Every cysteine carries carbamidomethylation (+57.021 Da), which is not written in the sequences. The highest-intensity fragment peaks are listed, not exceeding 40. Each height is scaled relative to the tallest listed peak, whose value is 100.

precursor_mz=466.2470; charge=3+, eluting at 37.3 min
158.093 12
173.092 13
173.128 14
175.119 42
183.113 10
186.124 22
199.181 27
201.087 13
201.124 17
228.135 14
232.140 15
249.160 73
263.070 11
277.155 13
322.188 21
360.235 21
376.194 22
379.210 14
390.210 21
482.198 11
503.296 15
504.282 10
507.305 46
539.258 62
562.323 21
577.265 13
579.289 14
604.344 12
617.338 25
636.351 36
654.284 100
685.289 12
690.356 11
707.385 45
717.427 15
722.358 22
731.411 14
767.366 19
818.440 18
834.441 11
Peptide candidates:
1. VKDM(ox)SLAEFGRK | 0.90
Molecular formula: C60H101N17O19S
Calculated mass: 1395.7180 Da
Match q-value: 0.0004
Neutral mass: 1395.719 Da
Assignments: 539.258 is b10-NH3++, 507.305 is y4, 707.385 is y6, 636.351 is y5, 360.235 is y3, 577.265 is b5, 690.356 is b6

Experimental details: The proteins were cleaved with trypsin. The experiment used Q Exactive as its mass spectrometer.